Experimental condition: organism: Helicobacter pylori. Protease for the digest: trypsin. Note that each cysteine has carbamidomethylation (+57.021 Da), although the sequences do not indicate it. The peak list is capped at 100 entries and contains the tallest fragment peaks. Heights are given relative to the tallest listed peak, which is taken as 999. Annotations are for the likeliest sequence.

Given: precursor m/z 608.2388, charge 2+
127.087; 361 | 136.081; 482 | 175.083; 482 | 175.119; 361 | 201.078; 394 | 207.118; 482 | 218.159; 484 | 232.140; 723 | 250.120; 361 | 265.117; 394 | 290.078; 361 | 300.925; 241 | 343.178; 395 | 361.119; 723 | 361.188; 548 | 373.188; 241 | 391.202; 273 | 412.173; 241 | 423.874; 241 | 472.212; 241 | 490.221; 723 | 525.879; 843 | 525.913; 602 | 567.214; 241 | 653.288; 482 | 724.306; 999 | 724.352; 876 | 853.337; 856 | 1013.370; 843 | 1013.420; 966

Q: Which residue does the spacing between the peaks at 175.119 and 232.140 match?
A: That is a gap of 57.021, so it matches glycine (G) (residue mass 57.021).

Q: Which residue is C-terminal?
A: Arginine, R.

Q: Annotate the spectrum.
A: 724.306 [y6], 1013.420 [y8], 853.337 [y7], 232.140 [y2], 361.119 [internal CEA], 490.221 [y4], 361.188 [y3], 175.083 [a2], 653.288 [y5], 343.178 [y3-H2O], 175.119 [y1], 290.078 [internal CE], 472.212 [y4-H2O]

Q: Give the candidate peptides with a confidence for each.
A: AMCEAYEEGR
P(correct): 0.99
Other candidates: nothing close

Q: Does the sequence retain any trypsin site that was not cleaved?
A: None present.

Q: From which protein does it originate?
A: Beta-ketoacyl-[acyl-carrier-protein] synthase III (fabH, Q9ZMN0, Helicobacter pylori), residues 294 to 303.